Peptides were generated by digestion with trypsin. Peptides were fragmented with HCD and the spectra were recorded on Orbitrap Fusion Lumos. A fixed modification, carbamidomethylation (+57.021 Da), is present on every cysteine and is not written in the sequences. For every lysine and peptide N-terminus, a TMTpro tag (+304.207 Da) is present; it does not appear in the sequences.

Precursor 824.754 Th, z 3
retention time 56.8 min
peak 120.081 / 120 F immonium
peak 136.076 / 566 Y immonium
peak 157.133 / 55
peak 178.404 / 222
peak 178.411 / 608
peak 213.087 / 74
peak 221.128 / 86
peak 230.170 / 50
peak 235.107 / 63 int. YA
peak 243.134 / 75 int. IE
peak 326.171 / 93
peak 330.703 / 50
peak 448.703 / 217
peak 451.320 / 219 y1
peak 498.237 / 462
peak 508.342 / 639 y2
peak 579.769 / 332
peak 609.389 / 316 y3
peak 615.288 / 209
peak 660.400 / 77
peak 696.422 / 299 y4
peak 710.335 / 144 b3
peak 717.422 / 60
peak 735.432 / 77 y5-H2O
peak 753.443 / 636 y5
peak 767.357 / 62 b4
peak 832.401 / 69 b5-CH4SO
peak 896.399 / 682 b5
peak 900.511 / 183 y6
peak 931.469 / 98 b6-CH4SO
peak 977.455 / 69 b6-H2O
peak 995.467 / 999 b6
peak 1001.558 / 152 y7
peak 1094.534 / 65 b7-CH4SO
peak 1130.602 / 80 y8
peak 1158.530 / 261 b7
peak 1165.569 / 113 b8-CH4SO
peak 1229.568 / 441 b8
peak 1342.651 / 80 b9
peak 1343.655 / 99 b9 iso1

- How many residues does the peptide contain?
  Its length is 17 residues.

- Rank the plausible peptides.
  M(ox)EEGEVYAIETFGSTGK
Probability correct: 0.99

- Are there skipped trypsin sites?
  No, none.